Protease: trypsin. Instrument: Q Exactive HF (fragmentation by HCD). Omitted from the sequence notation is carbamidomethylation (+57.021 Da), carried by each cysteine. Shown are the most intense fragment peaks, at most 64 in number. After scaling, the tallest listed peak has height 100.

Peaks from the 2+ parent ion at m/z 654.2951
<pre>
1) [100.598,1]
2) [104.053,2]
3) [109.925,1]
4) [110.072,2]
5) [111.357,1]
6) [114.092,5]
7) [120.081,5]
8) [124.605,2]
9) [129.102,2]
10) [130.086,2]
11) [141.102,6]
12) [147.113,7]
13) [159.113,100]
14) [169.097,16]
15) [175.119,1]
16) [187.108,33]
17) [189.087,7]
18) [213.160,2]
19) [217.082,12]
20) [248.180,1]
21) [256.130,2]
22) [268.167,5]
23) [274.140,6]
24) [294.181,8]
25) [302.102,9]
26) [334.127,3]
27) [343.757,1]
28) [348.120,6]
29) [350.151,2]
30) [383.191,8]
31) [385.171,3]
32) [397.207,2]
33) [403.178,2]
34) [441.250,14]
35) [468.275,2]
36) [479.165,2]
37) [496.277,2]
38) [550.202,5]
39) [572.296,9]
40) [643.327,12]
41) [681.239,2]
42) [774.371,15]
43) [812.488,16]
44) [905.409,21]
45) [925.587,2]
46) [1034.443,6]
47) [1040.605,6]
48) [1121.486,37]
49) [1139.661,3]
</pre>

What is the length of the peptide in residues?
The peptide is 11 residues long.

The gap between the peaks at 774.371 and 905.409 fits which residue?
For a gap of 131.038, the match is methionine (M), with residue mass 131.040.

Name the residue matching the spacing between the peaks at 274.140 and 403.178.
A difference of 129.038 is observed; it matches glutamate (E), residue mass 129.043.

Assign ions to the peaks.
* 159.11 = a(2)
* 1121.49 = y(9)
* 187.11 = b(2)
* 905.41 = y(7)
* 169.10 = b(2)-H2O
* 774.37 = y(6)
* 441.25 = y(3)
* 217.08 = SE internal
* 643.33 = y(5)
* 572.30 = y(4)
* 294.18 = y(2)
* 189.09 = SE-CO internal
* 147.11 = y(1)
* 274.14 = b(3)
* 1034.44 = y(8)
* 348.12 = SEM internal
* 120.08 = F immonium
* 385.17 = b(4)-H2O
* 334.13 = MMA internal
* 129.10 = y(1)-H2O
* 104.05 = M immonium
* 256.13 = b(3)-H2O
* 350.15 = AMF internal
* 130.09 = y(1)-NH3
* 479.17 = SEMM internal
* 403.18 = b(4)

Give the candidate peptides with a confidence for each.
SVSEMMAMFFK 99%

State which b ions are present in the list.
b2, b3 and b4.

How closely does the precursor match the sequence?
m/z (calc) = 654.2953; error = -0.3 ppm.